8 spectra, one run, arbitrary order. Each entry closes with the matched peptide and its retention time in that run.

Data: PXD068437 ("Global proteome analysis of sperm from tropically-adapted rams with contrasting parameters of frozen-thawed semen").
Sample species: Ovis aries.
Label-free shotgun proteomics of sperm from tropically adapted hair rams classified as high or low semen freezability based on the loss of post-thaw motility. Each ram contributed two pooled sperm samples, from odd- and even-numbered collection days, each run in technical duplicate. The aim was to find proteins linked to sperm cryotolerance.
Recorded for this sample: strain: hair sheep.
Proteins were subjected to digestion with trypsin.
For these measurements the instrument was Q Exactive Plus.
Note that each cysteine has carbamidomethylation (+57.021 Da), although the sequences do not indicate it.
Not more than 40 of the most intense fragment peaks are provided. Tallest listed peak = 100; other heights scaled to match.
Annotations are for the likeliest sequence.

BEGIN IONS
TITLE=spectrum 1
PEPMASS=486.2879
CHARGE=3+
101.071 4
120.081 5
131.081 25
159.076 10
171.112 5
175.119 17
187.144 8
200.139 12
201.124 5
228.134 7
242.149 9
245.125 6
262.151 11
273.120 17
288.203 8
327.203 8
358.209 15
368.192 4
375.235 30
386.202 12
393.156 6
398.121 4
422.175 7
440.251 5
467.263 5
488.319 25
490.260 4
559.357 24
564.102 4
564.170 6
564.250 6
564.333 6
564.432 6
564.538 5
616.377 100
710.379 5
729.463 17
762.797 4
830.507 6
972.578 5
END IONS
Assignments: 616.377: y6, 375.235: y3, 131.081: a2, 488.319: y4, 559.357: y5, 175.119: y1, 729.463: y7, 273.120: b3, 358.209: y3-17, 386.202: b4, 200.139: int NL-28, 262.151: y2, 159.076: b2, 242.149: int VAA, 327.203: int NLV, 228.134: int NL, 830.507: y8, 245.125: a3, 467.263: b5-18, 710.379: b8-18, 972.578: y10, 201.124: int LS, 171.112: int VA, 368.192: b4-18
Likeliest peptide: SANLVAATLGAILSR (very strong, 99%)
tR = 112.5 min

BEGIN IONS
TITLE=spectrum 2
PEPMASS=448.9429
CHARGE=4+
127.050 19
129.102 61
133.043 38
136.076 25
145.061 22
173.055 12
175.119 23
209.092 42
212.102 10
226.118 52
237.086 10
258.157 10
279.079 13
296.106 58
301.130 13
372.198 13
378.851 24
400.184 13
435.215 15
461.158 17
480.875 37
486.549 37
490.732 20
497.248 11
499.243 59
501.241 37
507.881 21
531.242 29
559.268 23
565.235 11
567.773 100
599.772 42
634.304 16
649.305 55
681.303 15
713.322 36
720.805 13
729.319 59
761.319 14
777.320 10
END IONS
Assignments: 567.773: y9-64^2+, 729.319: y11-64^2+, 499.243: y8-64^2+, 649.305: y10-64^2+, 599.772: y9^2+, 133.043: immonium C(cam), 501.241: y4-64, 713.322: y6-64, 531.242: y8^2+, 136.076: immonium Y, 175.119: y1, 145.061: a2, 507.881: y11^3+, 461.158: int CYH, 681.303: y10^2+, 761.319: y11^2+, 400.184: y9^3+, 372.198: y3-64, 173.055: b2, 565.235: y4, 497.248: int QRPD, 777.320: y6, 258.157: y2-64
Likeliest peptide: DGVCYHQRPDENM(ox)R (very strong, 99%)
tR = 28.4 min

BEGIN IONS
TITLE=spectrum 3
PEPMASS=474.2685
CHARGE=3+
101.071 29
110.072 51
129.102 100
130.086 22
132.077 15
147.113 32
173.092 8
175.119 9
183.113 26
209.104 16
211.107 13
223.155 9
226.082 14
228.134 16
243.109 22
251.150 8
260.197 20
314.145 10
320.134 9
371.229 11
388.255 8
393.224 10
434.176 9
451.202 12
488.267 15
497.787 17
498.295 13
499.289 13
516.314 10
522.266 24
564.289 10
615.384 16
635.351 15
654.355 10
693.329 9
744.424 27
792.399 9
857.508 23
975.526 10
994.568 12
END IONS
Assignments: 129.102: y1-18, 110.072: immonium H, 147.113: y1, 101.071: immonium Q, 744.424: y6, 857.508: y7, 130.086: y1-17, 243.109: int NQ, 260.197: y2, 497.787: y8^2+, 228.134: b2, 615.384: y5, 209.104: int AH, 211.107: b2-17, 499.289: y4-17, 451.202: int NQAH, 994.568: y8, 371.229: y3-17, 314.145: int NQA, 564.289: b5, 516.314: y4, 654.355: y11^2+, 223.155: int HI-28, 251.150: int HI, 388.255: y3
Likeliest peptide: LNQAHIEVQQLK (very strong, 99%)
tR = 31.1 min

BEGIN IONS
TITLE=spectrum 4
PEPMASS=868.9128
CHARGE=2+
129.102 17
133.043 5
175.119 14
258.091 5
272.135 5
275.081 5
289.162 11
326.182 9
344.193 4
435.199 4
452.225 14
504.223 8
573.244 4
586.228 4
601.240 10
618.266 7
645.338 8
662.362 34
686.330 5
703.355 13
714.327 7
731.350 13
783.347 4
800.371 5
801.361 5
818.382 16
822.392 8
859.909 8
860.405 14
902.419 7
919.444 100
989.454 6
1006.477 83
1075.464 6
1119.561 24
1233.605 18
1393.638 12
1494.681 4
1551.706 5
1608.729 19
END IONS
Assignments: 919.444: y7, 1006.477: y8, 662.362: y5, 1119.561: y9, 1608.729: y14, 1233.605: y10, 818.382: b8, 860.405: p-17^2+, 175.119: y1, 452.225: y3, 703.355: a7, 731.350: b7, 1393.638: y11, 289.162: y2, 601.240: b6-17, 326.182: b4-18, 645.338: y5-17, 822.392: y6, 859.909: p-18^2+, 504.223: b5, 618.266: b6, 902.419: y7-17, 714.327: b7-17, 1075.464: b10, 989.454: y8-17, 801.361: b8-17, 275.081: int CN, 133.043: immonium C(cam), 1551.706: y13, 800.371: b8-18, 272.135: y2-17, 258.091: int PC, 1494.681: y12, 344.193: b4, 435.199: y3-17
Likeliest peptide: KGGTCNLSPCPLYNR (very strong, 99%)
tR = 31.3 min

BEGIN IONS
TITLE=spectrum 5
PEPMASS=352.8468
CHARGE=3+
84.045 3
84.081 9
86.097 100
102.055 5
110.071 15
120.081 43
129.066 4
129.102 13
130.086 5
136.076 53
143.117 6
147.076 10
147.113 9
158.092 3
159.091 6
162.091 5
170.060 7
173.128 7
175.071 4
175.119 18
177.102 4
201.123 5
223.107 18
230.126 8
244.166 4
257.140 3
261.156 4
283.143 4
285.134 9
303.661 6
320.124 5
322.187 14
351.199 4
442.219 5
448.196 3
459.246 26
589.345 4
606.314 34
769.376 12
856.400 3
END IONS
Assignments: 86.097: immonium L/I, 136.076: immonium Y, 120.081: immonium F, 606.314: y4, 459.246: y3, 175.119: y1, 110.071: immonium H, 322.187: y2, 769.376: y5, 147.076: int SS-28, 285.134: int FH, 230.126: y3^2+, 173.128: a2, 303.661: y4^2+, 201.123: b2, 442.219: y3-17, 175.071: int SS, 158.092: y1-17, 257.140: int FH-28, 448.196: int YFH
Likeliest peptide: LSSYFHFR (very strong, 99%)
tR = 39.0 min

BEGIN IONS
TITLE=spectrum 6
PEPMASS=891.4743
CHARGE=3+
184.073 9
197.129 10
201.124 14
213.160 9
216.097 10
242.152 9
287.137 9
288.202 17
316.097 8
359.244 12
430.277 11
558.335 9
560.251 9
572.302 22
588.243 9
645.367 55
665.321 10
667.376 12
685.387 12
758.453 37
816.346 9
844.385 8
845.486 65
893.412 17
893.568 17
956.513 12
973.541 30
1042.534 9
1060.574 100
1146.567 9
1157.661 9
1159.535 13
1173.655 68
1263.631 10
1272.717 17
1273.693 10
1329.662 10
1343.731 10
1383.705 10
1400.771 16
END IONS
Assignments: 1060.574: y10, 1173.655: y11, 845.486: y8, 645.367: y6, 758.453: y7, 973.541: y9, 572.302: b6, 288.202: y2, 1272.717: y12, 1400.771: y14, 201.124: int LS, 1159.535: b11, 956.513: y9-17, 685.387: b7, 667.376: b7-18, 359.244: y3, 430.277: y4, 216.097: int SQ, 1042.534: y20-17^2+, 287.137: int SQA, 558.335: y5, 213.160: int VL
Likeliest peptide: ATLSQALCQGELGAVLSQSLSQAALR (very strong, 99%)
tR = 110.3 min

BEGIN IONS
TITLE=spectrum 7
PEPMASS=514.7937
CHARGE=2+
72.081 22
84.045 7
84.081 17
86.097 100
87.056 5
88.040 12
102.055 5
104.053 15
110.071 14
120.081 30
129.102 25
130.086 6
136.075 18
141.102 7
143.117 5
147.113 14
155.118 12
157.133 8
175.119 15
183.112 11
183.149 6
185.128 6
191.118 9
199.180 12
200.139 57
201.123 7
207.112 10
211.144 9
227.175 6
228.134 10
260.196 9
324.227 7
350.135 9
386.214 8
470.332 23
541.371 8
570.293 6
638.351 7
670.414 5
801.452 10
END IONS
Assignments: 86.097: immonium L/I, 200.139: a2, 129.102: y1-18, 470.332: y4, 84.081: immonium K-17, 104.053: immonium M, 147.113: y1, 199.180: int LL-28, 228.134: b2, 801.452: y7, 260.196: y2, 211.144: int PL, 541.371: y5, 84.045: immonium E-18, 324.227: int PLL, 183.149: int PL-28, 130.086: y1-17, 227.175: int LL, 87.056: a1, 102.055: immonium E, 670.414: y6
Likeliest peptide: NIMEAPLLK (very strong, 99%)
tR = 43.8 min

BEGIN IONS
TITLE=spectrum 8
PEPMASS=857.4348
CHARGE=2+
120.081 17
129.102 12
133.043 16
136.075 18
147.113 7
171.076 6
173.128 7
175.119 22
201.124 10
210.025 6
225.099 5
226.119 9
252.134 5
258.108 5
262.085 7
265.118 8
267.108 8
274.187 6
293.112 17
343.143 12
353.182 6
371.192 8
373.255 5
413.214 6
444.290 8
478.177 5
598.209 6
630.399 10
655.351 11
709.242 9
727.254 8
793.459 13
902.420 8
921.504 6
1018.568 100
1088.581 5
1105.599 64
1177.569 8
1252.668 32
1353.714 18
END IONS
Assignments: 1018.568: y9, 1105.599: y10, 1252.668: y11, 175.119: y1, 1353.714: y12, 136.075: immonium Y, 120.081: immonium F, 133.043: immonium C(cam), 793.459: y7, 343.143: b3-18, 201.124: b2, 226.119: int PQ, 444.290: y4, 173.128: a2, 262.085: int CT, 274.187: y2, 1088.581: y10-17, 373.255: y3
Likeliest peptide: LSCTFSPQYSVAVVR (very strong, 99%)
tR = 49.9 min